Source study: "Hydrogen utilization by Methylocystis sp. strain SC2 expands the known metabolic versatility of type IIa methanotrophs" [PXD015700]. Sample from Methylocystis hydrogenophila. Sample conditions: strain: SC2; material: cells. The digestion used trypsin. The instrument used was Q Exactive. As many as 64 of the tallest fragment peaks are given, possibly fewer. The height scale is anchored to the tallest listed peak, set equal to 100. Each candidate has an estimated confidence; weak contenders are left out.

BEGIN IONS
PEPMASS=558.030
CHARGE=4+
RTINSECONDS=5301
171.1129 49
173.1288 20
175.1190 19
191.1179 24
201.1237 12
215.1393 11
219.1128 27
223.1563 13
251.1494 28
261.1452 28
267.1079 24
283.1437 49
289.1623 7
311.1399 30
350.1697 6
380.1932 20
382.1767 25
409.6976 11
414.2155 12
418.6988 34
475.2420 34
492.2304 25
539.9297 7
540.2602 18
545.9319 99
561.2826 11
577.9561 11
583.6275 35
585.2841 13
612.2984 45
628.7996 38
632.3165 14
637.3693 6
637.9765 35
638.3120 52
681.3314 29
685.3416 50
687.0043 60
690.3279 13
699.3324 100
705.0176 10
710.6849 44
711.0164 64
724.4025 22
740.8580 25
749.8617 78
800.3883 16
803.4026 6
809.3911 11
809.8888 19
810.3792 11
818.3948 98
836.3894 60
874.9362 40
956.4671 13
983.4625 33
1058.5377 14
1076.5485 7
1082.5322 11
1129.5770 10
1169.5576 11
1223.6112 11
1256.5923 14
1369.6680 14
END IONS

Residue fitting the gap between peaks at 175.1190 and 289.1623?
The interval measures 114.0433 and matches asparagine (N), residue mass 114.0429.

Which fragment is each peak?
171.1129 b2 | 173.1288 internal-LS-CO | 175.1190 y1 | 191.1179 internal-AF-CO | 201.1237 internal-LS | 219.1128 internal-AF | 223.1563 internal-LH-CO | 251.1494 internal-LH | 267.1079 internal-HE | 283.1437 internal-FY-CO | 289.1623 y2 | 311.1399 internal-FY | 350.1697 y5^2 | 380.1932 internal-LHE | 382.1767 internal-AFY | 409.6976 y6-H2O^2 | 414.2155 internal-YLH | 418.6988 y6^2 | 475.2420 y3 | 492.2304 y7^2 | 545.9319 y13^3 | 561.2826 internal-FYLH | 583.6275 y14^3 | 585.2841 y9^2 | 612.2984 y4 | 628.7996 y10^2 | 637.9765 y15^3 | 638.3120 y15^3 M+1 | 681.3314 y5-H2O | 685.3416 y11^2 | 687.0043 y16^3 | 699.3324 y5 | 710.6849 y17^3 | 711.0164 y17^3 M+1 | 740.8580 y12-H2O^2 | 749.8617 y12^2 | 809.8888 y13-NH3^2 | 818.3948 y13^2 | 836.3894 y6 | 874.9362 y14^2 | 956.4671 y15^2 | 983.4625 y7 | 1082.5322 y8 | 1129.5770 b10-H2O | 1169.5576 y9 | 1256.5923 y10 | 1369.6680 y11

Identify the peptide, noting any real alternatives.
VAFYLHELSSVFHSHWNR
Conf.: 99%

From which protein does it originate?
Arginine--tRNA ligase (argS, A0ABX6EDL2, Methylocystis rosea), residues 528 to 545.

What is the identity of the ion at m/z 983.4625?
It is y7 at m/z 983.4625: the last 7 residues (FHSHWNR), charge 1+.

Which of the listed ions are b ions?
b2.